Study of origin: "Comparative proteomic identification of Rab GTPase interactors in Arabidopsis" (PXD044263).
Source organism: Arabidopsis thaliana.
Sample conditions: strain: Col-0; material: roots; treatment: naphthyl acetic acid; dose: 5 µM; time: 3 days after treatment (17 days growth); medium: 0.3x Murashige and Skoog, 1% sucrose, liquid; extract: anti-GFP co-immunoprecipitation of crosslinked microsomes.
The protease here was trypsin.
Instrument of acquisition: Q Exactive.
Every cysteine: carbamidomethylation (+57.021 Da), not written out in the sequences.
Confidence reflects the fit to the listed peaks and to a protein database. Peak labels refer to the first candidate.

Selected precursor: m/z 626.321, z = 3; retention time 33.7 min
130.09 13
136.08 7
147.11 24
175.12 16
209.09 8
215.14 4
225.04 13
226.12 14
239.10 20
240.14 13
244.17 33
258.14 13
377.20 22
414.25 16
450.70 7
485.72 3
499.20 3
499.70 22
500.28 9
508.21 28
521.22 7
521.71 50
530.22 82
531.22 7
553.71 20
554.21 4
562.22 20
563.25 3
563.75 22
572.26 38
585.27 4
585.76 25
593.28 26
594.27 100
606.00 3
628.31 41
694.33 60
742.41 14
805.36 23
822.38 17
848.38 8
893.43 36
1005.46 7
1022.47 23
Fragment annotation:
130.09	y1-NH3
147.11	y1
226.12	b2-NH3
258.14	y2-H2O
377.20	y3
500.28	b4
593.28	y5
694.33	y6
742.41	b6
805.36	y7-NH3
822.38	y7
893.43	y8
1022.47	y9
Sequence: NKEKELIEAQTSETEK [near certain]
Mods: none
Elemental formula: C78H133N21O32
Calculated monoisotopic mass: 1875.9426 Da
Protein's organism: Arabidopsis thaliana
Precursor neutral mass: 1875.941 Da
Order taken from the database: N1-K4, E5-L6, S12-E13, T14-E15